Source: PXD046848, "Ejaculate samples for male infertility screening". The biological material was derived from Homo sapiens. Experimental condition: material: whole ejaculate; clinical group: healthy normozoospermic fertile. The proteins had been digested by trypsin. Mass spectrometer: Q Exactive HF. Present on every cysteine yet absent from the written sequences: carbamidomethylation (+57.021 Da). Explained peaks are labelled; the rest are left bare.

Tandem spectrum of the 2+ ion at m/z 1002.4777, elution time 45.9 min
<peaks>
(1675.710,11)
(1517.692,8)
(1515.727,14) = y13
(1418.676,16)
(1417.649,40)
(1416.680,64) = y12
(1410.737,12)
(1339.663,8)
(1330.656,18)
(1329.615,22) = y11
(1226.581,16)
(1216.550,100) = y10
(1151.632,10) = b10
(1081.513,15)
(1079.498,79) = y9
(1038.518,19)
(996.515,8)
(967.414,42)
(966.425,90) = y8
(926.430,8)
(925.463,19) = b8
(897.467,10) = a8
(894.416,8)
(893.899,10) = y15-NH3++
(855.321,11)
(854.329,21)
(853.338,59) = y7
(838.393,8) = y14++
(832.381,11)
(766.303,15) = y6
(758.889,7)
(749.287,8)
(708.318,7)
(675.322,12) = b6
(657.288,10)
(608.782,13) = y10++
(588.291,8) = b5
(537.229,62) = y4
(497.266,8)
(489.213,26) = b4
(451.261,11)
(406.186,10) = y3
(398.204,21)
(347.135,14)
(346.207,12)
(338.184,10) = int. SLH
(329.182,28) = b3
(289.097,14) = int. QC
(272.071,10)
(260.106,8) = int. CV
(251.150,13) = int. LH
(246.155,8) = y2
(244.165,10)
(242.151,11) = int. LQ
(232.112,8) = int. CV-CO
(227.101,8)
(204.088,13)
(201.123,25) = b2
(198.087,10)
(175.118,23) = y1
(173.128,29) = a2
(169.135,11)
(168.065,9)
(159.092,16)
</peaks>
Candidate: SLQCVSLHLLSNDMCAR
Estimated confidence: 99%
Also possible: -
Formula: C81H138N26O27S3 | Theoretical neutral mass: 2002.9387 Da | Precursor mass error: +1.1 ppm | Cleavages seen: 14 of 16 | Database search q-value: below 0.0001 | Observed mass: 2002.941 Da